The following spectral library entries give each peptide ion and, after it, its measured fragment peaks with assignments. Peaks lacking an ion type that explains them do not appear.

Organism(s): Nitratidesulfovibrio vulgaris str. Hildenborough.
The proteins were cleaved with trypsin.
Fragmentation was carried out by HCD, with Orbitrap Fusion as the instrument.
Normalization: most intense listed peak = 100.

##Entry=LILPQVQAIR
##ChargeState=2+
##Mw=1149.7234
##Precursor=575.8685
'175.119': 3 <y1> | '199.181': 36 <a2> | '226.120': 5 <internal-PQ>
'227.176': 48 <b2> | '406.244': 63 <y7^2> | '462.786': 10 <y8^2>
'487.303': 5 <y4> | '586.368': 13 <y5> | '714.429': 15 <y6>
'811.482': 100 <y7> | '924.566': 30 <y8>
Estimated confidence: almost certain

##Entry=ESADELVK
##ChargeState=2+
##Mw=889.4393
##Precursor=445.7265
'102.056': 23 <a1> | '129.103': 29 <y1-H2O> | '130.087': 55 <y1-NH3>
'147.113': 100 <y1> | '189.088': 18 <a2> | '199.072': 33 <b2-H2O>
'217.083': 9 <b2> | '246.182': 64 <y2> | '270.110': 9 <b3-H2O>
'316.115': 34 <internal-ADE> | '358.163': 38 <internal-DEL> | '359.267': 28 <y3>
'385.137': 45 <b4-H2O> | '429.200': 23 <internal-ADEL> | '457.230': 7 <internal-DELV>
'470.300': 21 <y4-H2O> | '488.310': 48 <y4> | '514.181': 24 <b5-H2O>
'585.328': 11 <y5-H2O> | '603.338': 100 <y5> | '656.363': 8 <y6-H2O>
'674.375': 74 <y6> | '761.407': 22 <y7>
Estimated confidence: almost certain